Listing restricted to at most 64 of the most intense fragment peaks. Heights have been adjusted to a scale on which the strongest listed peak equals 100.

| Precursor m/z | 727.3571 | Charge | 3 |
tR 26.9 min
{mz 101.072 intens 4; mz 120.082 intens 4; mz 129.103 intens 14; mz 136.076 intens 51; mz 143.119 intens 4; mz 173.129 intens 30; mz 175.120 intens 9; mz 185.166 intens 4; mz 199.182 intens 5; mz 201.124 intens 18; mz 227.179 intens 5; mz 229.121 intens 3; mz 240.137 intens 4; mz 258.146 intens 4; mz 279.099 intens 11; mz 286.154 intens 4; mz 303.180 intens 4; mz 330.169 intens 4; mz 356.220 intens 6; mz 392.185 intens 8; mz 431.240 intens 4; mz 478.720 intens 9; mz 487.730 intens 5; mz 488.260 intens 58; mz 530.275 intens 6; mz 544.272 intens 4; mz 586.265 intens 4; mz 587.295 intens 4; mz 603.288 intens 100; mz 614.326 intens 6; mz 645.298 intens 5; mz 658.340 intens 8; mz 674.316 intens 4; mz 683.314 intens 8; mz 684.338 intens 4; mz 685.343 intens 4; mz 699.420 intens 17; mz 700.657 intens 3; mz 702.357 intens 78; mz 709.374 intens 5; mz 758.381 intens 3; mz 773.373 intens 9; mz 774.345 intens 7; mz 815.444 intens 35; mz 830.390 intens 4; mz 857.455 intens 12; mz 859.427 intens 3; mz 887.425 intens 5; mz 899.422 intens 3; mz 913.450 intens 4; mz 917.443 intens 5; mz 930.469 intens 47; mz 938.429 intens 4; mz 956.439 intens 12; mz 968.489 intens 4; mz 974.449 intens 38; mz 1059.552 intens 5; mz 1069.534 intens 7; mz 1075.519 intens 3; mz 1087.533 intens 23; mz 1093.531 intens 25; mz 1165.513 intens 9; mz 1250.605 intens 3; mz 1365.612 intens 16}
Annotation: 175.120 y1 +R; 303.180 y2 +Q; 431.240 y3 +Q; 488.260 y4 +G; 603.288 y5 +D; 702.357 y6 +V; 815.444 y7 +L; 930.469 y8 +D; 1093.531 y9 +Y; 201.124 b2 +TV; 330.169 b3 +E; 658.340 b6 +KEA; 773.373 b7 +D; 830.390 b8 +G; 974.449 b10 +SG; 487.730 b10^2+; 1087.533 b11 +L; 544.272 b11^2+; 1250.605 b12 +Y; 1365.612 b13 +D; 683.314 b13^2+; 286.154 y2-NH3; 586.265 y5-NH3; 684.338 y6-H2O; 913.450 y8-NH3; 1075.519 y9-H2O; 917.443 y17-NH3^2+; 899.422 b9-H2O; 956.439 b10-H2O; 478.720 b10-H2O^2+; 1069.534 b11-H2O; 674.316 b13-H2O^2+; 173.129 a2; 229.121 internal VE; 240.137 internal EK-H2O; 258.146 internal EK; 279.099 internal YD; 392.185 internal LYD; 101.072 Imm-Q; 136.076 Imm-Y
Possible sequences:
#1 TVEKEADGSGLYDLVDGQQR	99%
Formula: C91H146N26O36
Theoretical neutral mass: 2179.0393 Da
Cleavages seen: 15 of 19
Protein match: DUF262 domain-containing protein (SAMN02745219_00395, A0A1M6BD35)

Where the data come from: Organism: Desulfofundulus sp. TPOSR. Sample details: strain: TPOSR (DSM 110707); genome: GCF_011393055.1; material: cells; treatment: methanol (20 mM) as electron donor; time: mid-exponential phase. The enzyme used for digestion was trypsin. Note that the data were acquired on Orbitrap Exploris 480 with HCD fragmentation.